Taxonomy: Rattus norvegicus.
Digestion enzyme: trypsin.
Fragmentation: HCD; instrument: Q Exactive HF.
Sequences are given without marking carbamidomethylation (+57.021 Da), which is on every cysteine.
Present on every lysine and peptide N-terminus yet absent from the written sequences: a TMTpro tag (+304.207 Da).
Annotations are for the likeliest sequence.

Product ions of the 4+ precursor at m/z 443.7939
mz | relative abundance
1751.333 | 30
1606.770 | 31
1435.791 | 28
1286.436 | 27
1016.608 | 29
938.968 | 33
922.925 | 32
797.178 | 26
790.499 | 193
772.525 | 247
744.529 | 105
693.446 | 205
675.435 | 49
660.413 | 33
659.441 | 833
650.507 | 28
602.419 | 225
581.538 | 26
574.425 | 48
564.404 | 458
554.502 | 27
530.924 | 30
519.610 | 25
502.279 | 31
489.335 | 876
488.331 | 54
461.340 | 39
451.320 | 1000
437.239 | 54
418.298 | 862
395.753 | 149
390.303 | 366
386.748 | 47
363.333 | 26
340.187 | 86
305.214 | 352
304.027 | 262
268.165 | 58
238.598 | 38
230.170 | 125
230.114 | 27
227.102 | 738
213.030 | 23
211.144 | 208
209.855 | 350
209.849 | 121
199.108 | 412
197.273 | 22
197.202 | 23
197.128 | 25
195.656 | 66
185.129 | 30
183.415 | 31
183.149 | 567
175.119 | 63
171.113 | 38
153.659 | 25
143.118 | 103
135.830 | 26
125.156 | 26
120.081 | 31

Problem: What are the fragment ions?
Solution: y1 = 451.320, b2 = 489.335, b1 = 418.298, b4 = 659.441, int. PE = 227.102, int. IP-CO = 183.149, y2 = 564.404, int. PE-CO = 199.108, a1 = 390.303, intact tag = 305.214, b5 = 772.525, b3 = 602.419, int. IP = 211.144, y3 = 693.446, y4 = 790.499, y4(2+) = 395.753, a5 = 744.529, int. LG-CO = 143.118, int. LPE = 340.187, int. GIP = 268.165, int. PLPE = 437.239, y3-H2O = 675.435, a3 = 574.425, y4-H2O(2+) = 386.748, a2 = 461.340, int. LG = 171.113, int. AL = 185.129

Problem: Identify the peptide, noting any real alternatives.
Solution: IALGIPLPEIK - 0.99